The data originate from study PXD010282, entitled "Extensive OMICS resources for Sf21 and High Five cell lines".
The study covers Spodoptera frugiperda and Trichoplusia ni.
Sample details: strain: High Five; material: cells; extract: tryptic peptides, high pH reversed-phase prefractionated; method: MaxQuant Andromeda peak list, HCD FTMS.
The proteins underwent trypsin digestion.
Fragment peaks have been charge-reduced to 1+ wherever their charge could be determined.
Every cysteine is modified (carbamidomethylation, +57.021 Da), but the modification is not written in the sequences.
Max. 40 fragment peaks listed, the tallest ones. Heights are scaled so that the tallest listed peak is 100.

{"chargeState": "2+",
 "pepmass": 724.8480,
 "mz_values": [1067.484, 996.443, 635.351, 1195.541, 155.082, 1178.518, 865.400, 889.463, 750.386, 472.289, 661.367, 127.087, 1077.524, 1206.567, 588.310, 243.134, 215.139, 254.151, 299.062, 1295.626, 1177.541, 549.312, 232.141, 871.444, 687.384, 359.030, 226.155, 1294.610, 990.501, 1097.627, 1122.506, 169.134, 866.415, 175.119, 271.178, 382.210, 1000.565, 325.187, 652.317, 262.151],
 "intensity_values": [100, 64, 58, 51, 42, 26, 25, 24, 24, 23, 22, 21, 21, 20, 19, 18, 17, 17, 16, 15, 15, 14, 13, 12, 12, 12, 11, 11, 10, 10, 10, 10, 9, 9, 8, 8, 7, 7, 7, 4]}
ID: GPVQAMDDYPISR
Confidence: 99%
Mods: none
Formula: C62H97N17O21S
Matched intensity: 63%
Bonds covered: 10 of 12
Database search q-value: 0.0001
Source protein: NADPH-dependent diflavin oxidoreductase 1 (LOC113494677, A0A7E5VKQ7)
Position in protein: 36-48
Organism: Trichoplusia ni
Fragment annotation: [(127.087, "a2"), (155.082, "b2"), (175.119, "y1"), (226.155, "a3"), (254.151, "b3"), (262.151, "y2"), (325.187, "int(PVQ)"), (382.210, "b4"), (472.289, "y4"), (635.351, "y5"), (750.386, "y6"), (865.400, "y7"), (996.443, "y8"), (1067.484, "y9"), (1177.541, "y10-H2O"), (1178.518, "y10-NH3"), (1195.541, "y10"), (1294.610, "y11")]